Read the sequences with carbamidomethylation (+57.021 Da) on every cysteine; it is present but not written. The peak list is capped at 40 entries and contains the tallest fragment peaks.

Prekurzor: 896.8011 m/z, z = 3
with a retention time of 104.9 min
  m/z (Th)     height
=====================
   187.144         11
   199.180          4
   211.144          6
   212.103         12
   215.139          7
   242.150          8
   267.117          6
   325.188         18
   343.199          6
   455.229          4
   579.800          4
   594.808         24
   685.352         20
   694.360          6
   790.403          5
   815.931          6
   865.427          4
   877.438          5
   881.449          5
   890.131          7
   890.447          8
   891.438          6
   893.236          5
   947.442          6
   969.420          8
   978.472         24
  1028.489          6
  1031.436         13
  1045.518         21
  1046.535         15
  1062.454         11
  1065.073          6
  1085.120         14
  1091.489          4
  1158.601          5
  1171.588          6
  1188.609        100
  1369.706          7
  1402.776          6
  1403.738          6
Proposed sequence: TLQSSNSDLVLQTLPLSTLESENAK, 90%
Elemental formula: C114H194N30O44 | Mass error: -1.9 ppm | Share of listed intensity explained: 58% | Cleavages seen: 8 of 24 | Protein match: Zinc finger protein 407 (ZNF407, Q9C0G0) | Residues: 648-672 | Residues the ladder does not order: T1-L2, S4-V10, Q12-L14, P15-L16, L19-K25
Peak identities:
1188.609	y11
978.472	y9
594.808	y11(2+)
1045.518	b10
325.188	b3-H2O
187.144	a2
242.150	internal LQ
215.139	b2
1369.706	b13-H2O
343.199	b3
1028.489	b10-NH3
211.144	internal LP
891.438	y8
1171.588	y11-NH3
1158.601	b11
790.403	y7

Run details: The sample material stems from Homo sapiens. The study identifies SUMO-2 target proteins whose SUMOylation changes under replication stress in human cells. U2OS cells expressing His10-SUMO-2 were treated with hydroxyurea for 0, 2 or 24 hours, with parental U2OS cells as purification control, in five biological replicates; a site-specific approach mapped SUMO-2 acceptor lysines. Sample conditions: strain: U2OS; extract: His10-SUMO-2 conjugate purification (denaturing). Enzymatic digestion was performed using trypsin. MS/MS fragmentation: HCD.